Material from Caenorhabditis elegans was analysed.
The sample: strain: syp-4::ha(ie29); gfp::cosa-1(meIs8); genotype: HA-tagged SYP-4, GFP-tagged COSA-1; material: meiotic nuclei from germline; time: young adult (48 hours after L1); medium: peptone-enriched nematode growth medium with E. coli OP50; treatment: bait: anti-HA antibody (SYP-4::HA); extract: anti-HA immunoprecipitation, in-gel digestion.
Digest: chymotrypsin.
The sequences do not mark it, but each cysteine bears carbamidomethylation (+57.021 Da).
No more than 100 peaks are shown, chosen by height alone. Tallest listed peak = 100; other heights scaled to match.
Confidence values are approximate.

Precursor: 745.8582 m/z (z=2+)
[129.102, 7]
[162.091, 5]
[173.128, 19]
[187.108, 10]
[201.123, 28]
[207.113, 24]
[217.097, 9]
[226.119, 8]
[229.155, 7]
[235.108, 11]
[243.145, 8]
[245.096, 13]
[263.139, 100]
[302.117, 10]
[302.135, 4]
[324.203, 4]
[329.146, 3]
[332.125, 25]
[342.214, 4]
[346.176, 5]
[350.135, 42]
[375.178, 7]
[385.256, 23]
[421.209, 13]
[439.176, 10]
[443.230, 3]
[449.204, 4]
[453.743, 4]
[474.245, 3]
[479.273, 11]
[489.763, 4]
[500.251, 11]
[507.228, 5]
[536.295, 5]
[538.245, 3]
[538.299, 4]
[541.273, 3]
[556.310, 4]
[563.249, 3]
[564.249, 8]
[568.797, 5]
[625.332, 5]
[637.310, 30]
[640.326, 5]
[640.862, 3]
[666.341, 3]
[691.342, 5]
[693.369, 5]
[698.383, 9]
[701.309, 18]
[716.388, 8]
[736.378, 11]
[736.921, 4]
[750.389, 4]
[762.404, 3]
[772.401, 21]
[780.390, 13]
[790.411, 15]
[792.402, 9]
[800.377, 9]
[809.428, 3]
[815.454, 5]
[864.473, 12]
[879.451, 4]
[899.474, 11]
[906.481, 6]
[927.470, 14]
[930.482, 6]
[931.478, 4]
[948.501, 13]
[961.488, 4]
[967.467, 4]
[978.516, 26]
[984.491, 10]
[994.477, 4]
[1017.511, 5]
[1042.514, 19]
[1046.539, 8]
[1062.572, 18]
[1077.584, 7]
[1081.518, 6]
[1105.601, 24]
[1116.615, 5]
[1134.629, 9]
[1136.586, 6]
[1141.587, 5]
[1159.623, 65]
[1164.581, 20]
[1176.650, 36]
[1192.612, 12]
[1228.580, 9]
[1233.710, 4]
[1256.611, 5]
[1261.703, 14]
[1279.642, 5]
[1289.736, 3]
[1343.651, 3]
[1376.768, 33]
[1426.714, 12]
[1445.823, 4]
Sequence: FSDVNKVHGPM(ox)PF
Chance of being right: 99%
Modified residues: oxidation on M11 | Precursor mass error: -0.4 ppm | Bonds covered: 11 of 12 | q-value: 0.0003 | Protein match: Peptidase M24 domain-containing protein (CELE_W08E12.7, Q9N5B3) | Position in protein: 277-289 | Precursor neutral mass: 1489.702 Da
Peak labels: y_2 263.139, y_4 507.228, y_5 564.249, y_6 701.309, y_7 800.377, y_9 1042.514, y_10 1141.587, y_11 1256.611, y_12 1343.651, b_2 235.108, b_3 350.135, b_4 449.204, b_5 563.249, b_6 691.342, b_6++ 346.176, b_7 790.411, b_8 927.470, b_9 984.491, b_10++ 541.273, b_11 1228.580, y_4-CH4SO 443.230, y_5-CH4SO 500.251, y_6-CH4SO 637.310, y_7-CH4SO 736.378, y_8-CH4SO 864.473, y_9-CH4SO 978.516, y_10-CH4SO 1077.584, y_11-CH4SO 1192.612, y_12-CH4SO 1279.642, b_2-H2O 217.097, b_3-H2O 332.125, b_7-H2O 772.401, b_9-NH3 967.467, b_11-CH4SO 1164.581, a_2 207.113, a_4 421.209, a_8 899.474, int. GPM(ox) 302.117, int. SDV 302.135, int. DVN 329.146, int. VNK 342.214, int. HGPM(ox) 439.176, int. NKVH 479.273